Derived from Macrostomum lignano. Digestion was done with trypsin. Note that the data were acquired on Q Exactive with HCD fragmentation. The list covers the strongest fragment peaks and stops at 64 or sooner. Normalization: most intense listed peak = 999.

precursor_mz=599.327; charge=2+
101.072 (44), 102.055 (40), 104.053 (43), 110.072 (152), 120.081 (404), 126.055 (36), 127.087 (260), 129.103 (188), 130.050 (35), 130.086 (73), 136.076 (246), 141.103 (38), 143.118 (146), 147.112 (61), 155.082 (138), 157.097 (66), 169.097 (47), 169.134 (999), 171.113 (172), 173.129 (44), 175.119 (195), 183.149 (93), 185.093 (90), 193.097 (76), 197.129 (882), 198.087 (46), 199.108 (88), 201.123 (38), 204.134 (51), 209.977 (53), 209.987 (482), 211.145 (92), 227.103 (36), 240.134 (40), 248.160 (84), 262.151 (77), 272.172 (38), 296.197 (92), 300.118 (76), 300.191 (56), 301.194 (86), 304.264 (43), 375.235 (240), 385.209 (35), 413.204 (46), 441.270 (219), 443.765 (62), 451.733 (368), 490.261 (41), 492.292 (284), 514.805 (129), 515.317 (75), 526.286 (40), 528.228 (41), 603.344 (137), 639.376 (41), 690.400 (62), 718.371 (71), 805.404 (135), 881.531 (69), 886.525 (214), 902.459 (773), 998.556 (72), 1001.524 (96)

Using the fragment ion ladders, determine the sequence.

For the precursor at m/z 599.327 in charge state 2+, the neutral mass is 1196.639 Da.

y ions in order from the C-terminus, measured from water plus a proton (19.018):
y1 175.119: +156.101 = R
y2 262.151: +87.032 = S
y3 375.235: +113.084 = L/I
y4 490.261: +115.026 = D
y5 603.344: +113.083 = L/I
y6 718.371: +115.027 = D
y7 805.404: +87.033 = S
y8 902.459: +97.055 = P
y9 1001.524: +99.065 = V
How far from the last y ion to MH+? 196.12 = tentatively P + V, order unknown

b series from the N-terminal end, starting value H+ (1.007):
b2 197.129: +196.122 = tentatively P + V, order unknown
b3 296.197: +99.068 = V

What the steps support is (196.122 Da)VPSDLDLSR; they leave the rest open. Mass does not tell L from I, so L stands for either.

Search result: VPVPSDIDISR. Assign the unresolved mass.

196.122 = VP (calculated 196.121)
Whole peptide: calculated 1196.640 Da, measured 1196.639.

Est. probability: 0.99
Fragment matches:
| m/z | ion |
|---|---|
| 157.097 | internal-PS-CO |
| 169.134 | a2 |
| 173.129 | internal-IS-CO |
| 175.119 | y1 |
| 185.093 | internal-PS |
| 197.129 | b2 |
| 201.123 | internal-IS |
| 262.151 | y2 |
| 296.197 | b3 |
| 300.118 | internal-PSD |
| 375.235 | y3 |
| 413.204 | internal-PSDI |
| 451.733 | y8^2+ |
| 490.261 | y4 |
| 528.228 | internal-PSDID |
| 603.344 | y5 |
| 718.371 | y6 |
| 805.404 | y7 |
| 902.459 | y8 |
| 1001.524 | y9 |